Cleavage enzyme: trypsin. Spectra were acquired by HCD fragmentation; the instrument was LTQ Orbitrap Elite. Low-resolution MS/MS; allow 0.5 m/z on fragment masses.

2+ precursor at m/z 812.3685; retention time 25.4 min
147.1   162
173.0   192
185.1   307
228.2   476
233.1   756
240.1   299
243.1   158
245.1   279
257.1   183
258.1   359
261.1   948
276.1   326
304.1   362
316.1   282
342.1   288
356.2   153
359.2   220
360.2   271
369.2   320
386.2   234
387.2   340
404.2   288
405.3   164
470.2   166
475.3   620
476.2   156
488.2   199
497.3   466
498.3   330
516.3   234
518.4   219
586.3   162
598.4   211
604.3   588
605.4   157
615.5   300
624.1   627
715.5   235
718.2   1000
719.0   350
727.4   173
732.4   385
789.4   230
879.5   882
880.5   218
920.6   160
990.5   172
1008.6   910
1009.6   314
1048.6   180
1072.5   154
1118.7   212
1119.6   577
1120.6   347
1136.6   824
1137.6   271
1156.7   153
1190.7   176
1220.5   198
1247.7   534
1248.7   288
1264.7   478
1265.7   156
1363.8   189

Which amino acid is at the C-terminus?
Residue: lysine (K).

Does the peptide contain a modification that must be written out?
None to report.

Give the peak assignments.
{"y1": 147.1, "y2": 276.1, "y3": 404.2, "y4": 475.3, "y5": 604.3, "y6": 732.4, "y7": 879.5, "y8": 1008.6, "y9": 1136.6, "y10": 1264.7, "y11": 1363.8, "b2": 261.1, "b3": 360.2, "b4": 488.2, "b10": 1220.5, "y3-H2O": 386.2, "y5-H2O": 586.3, "y6-NH3": 715.5, "y8-H2O": 990.5, "b2-H2O": 243.1, "b4-H2O": 470.2, "b5-H2O": 598.4, "b6-H2O": 727.4, "a2": 233.1, "y4 M+1": 476.2, "y5 M+1": 605.4, "y7 M+1": 880.5, "y8 M+1": 1009.6, "y9 M+1": 1137.6, "y10 M+1": 1265.7}

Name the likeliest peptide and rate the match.
EMVQQEFQEAQEK (confidence 0.99)

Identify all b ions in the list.
b2, b3, b4 and b10.

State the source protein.
Peptide chain release factor 1 (prfA, B8I562, Ruminiclostridium cellulolyticum), residues 75 to 87.